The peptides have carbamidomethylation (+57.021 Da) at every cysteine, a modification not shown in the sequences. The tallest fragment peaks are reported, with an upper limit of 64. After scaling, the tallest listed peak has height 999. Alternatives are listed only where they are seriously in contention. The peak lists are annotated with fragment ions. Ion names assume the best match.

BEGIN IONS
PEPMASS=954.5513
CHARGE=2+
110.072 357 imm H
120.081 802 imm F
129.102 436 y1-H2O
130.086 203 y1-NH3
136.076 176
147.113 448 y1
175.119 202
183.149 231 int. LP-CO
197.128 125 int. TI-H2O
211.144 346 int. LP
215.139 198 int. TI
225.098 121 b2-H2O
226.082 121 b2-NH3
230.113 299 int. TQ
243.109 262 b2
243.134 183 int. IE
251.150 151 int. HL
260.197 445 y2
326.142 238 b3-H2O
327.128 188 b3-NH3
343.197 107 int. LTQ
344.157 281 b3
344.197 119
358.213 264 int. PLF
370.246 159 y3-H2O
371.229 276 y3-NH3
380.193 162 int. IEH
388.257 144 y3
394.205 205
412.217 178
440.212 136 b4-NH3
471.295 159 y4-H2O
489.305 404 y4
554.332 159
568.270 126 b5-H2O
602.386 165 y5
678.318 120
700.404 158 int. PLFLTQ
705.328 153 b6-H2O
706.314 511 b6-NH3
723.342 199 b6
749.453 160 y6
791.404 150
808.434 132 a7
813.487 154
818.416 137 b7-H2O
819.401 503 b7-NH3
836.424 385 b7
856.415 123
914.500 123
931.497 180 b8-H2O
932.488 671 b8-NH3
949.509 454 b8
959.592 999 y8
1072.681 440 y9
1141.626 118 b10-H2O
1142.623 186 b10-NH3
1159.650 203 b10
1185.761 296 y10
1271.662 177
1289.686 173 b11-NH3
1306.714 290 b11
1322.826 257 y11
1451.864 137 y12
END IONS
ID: QNTIEHLLPLFLTQLK (confidence 99%)
Elemental formula: C89H146N22O24; Precursor error: +0.0 ppm; Intensity explained: 88%; Bonds covered: 13 of 15; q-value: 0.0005; Observed mass: 1907.088 Da; Stretches of unproven order: Q1-N2, P9-L10

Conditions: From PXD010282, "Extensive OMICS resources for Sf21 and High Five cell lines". Species listed for the study: Spodoptera frugiperda and Trichoplusia ni. Recorded for this sample: strain: Sf21; material: cells; extract: tryptic peptides, high pH reversed-phase prefractionated; method: MaxQuant Andromeda peak list, HCD FTMS. The protease used was trypsin. Charge deconvolution was applied to those fragments whose charge was readable.